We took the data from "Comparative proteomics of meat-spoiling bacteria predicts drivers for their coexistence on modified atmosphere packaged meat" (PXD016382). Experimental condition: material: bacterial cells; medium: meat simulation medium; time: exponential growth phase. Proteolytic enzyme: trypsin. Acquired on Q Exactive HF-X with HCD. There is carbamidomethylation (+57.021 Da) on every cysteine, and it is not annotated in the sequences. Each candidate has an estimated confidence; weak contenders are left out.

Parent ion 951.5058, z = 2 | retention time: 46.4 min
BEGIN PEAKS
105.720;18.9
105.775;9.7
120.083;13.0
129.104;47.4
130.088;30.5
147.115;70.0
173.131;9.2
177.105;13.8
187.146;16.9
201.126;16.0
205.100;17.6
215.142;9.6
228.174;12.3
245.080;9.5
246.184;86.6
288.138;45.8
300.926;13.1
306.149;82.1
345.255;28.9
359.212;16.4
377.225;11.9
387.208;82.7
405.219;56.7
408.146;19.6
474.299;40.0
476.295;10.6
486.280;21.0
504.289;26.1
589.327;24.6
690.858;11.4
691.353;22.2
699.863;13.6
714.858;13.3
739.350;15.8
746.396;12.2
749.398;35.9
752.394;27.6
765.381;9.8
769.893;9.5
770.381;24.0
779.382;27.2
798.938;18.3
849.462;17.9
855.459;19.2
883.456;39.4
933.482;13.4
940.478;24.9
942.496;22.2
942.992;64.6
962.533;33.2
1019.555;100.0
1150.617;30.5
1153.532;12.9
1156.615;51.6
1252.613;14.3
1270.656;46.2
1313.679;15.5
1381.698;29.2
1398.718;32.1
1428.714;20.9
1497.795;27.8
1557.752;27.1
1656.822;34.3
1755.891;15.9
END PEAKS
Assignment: GFTVVQNHGPIYDEVVK
Chance of being right: 99%
Monoisotopic mass: 1900.9683 Da
Matched intensity: 91%
Cleavages seen: 14 of 16
From protein: Xaa-Pro peptidase family protein (RAK27_06660, A0AAW9JXH0)
Position in protein: 65-81
Organism: Carnobacterium maltaromaticum
Neutral mass: 1900.997 Da
Peak assignments: 120.083 is Imm-F, 129.104 is y1-H2O, 130.088 is y1-NH3, 147.115 is y1, 173.131 is internal TV-CO, 177.105 is a2, 201.126 is internal TV, 205.100 is b2, 228.174 is y2-H2O, 245.080 is internal DE, 246.184 is y2, 288.138 is b3-H2O, 306.149 is b3, 345.255 is y3, 377.225 is a4, 387.208 is b4-H2O, 405.219 is b4, 408.146 is internal YDE, 474.299 is y4, 476.295 is a5, 486.280 is b5-H2O, 504.289 is b5, 589.327 is y5, 690.858 is y12-H2O^2+, 691.353 is y12-NH3^2+, 699.863 is y12^2+, 714.858 is b13^2+, 746.396 is b7, 749.398 is y13^2+, 752.394 is y6, 770.381 is b14-H2O^2+, 779.382 is b14^2+, 798.938 is y14^2+, 849.462 is y15^2+, 855.459 is a8, 883.456 is b8, 940.478 is b9, 942.496 is precursor-H2O^2+, 942.992 is precursor-NH3^2+, 962.533 is y8, 1019.555 is y9, 1150.617 is b11, 1156.615 is y10, 1270.656 is y11, 1313.679 is b12, 1381.698 is y12-NH3, 1398.718 is y12, 1428.714 is b13, 1497.795 is y13, 1557.752 is b14, 1656.822 is b15, 1755.891 is b16